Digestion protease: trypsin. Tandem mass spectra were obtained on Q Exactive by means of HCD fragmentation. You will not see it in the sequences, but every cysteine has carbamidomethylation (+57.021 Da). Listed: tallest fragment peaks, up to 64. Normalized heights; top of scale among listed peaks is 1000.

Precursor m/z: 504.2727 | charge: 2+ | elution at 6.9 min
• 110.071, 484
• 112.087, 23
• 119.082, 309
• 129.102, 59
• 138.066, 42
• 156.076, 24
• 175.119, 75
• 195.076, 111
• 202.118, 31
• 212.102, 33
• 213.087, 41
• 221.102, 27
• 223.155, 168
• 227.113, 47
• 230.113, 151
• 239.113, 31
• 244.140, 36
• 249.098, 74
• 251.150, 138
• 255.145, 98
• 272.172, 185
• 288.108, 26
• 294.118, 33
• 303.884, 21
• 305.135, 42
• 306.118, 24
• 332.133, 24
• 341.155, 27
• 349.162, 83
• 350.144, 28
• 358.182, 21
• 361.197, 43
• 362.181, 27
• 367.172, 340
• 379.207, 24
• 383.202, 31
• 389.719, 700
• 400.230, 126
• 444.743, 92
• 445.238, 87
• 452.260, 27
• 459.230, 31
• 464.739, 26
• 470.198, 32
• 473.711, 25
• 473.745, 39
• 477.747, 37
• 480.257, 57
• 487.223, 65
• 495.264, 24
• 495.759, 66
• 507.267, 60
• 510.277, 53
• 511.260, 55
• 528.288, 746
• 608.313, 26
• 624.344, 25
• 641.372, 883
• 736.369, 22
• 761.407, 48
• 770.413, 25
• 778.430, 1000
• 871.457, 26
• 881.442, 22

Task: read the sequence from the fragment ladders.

The precursor sits at m/z 504.2727 with charge 2+, so the neutral mass is 1006.531 Da.

y-ion ladder, read starting at the C-terminus, from H2O plus a proton (19.018):
y1 175.119: +156.101 = R
y2 272.172: +97.053 = P
y3 400.230: +128.058 = Q
y4 528.288: +128.058 = Q
y5 641.372: +113.084 = L/I
y6 778.430: +137.058 = H
From the final y ion to the whole peptide (MH+): 229.11 = a gap, perhaps Q + T

b series | from N-terminus | start H+ (1.007):
b2 230.113: +229.106 = a gap, perhaps Q + T
b3 367.172: +137.059 = H
b4 480.257: +113.085 = L/I
b5 608.313: +128.056 = Q
b6 736.369: +128.056 = Q
Subtract the last b ion from the whole peptide (MH+, less water): 253.16 = a gap, perhaps P + R

That gives [229.106 Da]HLQQPR; these steps do not settle the rest. I and L are not distinguished.

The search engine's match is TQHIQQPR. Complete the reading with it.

229.106: TQ, 229.106 by calculation
Whole peptide: calculated 1006.531 Da, measured 1006.531.

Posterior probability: 99%
Fragment assignments: 110.071 -> immonium H | 112.087 -> immonium R-17 | 175.119 -> y(1) | 202.118 -> a(2) | 212.102 -> b(2)-18 | 213.087 -> b(2)-17 | 223.155 -> HI-28 internal | 230.113 -> b(2) | 251.150 -> HI internal | 255.145 -> y(2)-17 | 272.172 -> y(2) | 349.162 -> b(3)-18 | 350.144 -> b(3)-17 | 367.172 -> b(3) | 379.207 -> QHI internal | 383.202 -> y(3)-17 | 389.719 -> y(6)^2 | 400.230 -> y(3) | 445.238 -> y(7)-17^2 | 452.260 -> a(4) | 480.257 -> b(4) | 495.264 -> parent-18^2 | 495.759 -> parent-17^2 | 507.267 -> QHIQ internal | 510.277 -> y(4)-18 | 511.260 -> y(4)-17 | 528.288 -> y(4) | 608.313 -> b(5) | 624.344 -> y(5)-17 | 641.372 -> y(5) | 736.369 -> b(6) | 761.407 -> y(6)-17 | 778.430 -> y(6)